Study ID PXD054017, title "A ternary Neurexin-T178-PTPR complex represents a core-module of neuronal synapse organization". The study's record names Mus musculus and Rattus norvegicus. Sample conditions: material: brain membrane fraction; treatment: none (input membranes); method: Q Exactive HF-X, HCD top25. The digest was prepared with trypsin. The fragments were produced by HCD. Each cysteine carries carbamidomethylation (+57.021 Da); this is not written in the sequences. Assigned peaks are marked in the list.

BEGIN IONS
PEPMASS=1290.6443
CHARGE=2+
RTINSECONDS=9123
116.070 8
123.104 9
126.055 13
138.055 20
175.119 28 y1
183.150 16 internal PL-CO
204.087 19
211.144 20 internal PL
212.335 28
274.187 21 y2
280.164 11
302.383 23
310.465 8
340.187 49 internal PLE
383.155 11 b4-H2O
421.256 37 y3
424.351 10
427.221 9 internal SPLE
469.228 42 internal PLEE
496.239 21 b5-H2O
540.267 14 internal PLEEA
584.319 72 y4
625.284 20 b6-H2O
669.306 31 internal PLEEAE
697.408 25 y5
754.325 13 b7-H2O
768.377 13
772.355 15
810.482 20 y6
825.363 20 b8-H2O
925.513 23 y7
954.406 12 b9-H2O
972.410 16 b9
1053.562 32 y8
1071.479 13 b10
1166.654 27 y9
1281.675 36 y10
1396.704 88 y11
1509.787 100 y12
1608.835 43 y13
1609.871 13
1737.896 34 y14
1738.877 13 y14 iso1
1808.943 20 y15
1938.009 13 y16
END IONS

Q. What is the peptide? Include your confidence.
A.
#1 ESSPLEEAEVLDDIQDLIYFVR: 99%